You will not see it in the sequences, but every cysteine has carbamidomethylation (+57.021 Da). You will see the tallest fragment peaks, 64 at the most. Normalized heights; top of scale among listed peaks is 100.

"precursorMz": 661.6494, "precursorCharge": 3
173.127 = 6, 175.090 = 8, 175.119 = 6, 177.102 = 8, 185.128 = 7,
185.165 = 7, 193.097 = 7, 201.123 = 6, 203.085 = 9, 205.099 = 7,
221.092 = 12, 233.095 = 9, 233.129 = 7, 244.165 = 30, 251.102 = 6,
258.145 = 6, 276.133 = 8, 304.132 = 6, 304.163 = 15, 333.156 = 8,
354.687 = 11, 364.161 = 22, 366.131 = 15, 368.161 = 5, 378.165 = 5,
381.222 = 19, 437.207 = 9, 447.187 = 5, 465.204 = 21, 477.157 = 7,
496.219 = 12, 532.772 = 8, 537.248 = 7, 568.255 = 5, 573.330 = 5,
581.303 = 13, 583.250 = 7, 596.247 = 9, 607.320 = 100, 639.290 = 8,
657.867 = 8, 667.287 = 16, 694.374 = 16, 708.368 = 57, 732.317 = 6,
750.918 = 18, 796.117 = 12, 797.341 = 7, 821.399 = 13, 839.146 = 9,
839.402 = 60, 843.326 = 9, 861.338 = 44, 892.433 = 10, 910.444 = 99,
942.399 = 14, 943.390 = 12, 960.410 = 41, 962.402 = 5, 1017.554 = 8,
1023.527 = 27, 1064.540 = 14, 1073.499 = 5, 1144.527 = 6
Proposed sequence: YGFQSYDVIAMTPEHPK (0.99)
Molecular formula: C91H131N21O27S
Error: +1.0 ppm
Cleavages seen: 12 of 16
Protein match: Acireductone dioxygenase (mtnD, O67785)
Protein positions: 67-83
Organism: Aquifex aeolicus
Measured neutral mass: 1981.926 Da
What each peak is:
* 607.32 = y5
* 910.44 = y8
* 839.40 = y7
* 708.37 = y6
* 861.34 = b7
* 960.41 = b8
* 244.17 = y2
* 1023.53 = y9
* 364.16 = internal PEH
* 381.22 = y3
* 366.13 = internal SYD
* 304.16 = y5^2+
* 942.40 = b8-H2O
* 821.40 = y7-H2O
* 496.22 = b4
* 943.39 = b8-NH3
* 221.09 = b2
* 354.69 = y6^2+
* 892.43 = y8-H2O
* 843.33 = b7-H2O
* 203.09 = internal AM
* 233.10 = internal MT
* 333.16 = internal GFQ
* 276.13 = internal FQ
* 177.10 = internal GF-CO
* 175.09 = internal AM-CO
* 583.25 = b5
* 205.10 = internal GF
* 185.13 = internal IA
* 193.10 = a2
* 1144.53 = b10
* 251.10 = internal SY
* 304.13 = internal AMT
* 1073.50 = b9
* 368.16 = b3
* 378.17 = internal YDV

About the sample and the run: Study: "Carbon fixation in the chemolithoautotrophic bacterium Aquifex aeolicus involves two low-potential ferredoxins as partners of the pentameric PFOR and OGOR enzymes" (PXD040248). Sample from Aquifex aeolicus. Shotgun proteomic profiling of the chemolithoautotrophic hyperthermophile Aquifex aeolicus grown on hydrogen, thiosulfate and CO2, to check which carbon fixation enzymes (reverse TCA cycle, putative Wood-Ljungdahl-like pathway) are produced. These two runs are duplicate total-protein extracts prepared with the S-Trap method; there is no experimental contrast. Sample conditions: strain: VF5; material: cells; medium: SME mineral medium with thiosulfate under H2/CO2; time: late exponential phase; extract: total protein extract (5% SDS), S-Trap digestion. Digestion: trypsin. Acquisition details: instrument Q Exactive, fragmentation HCD.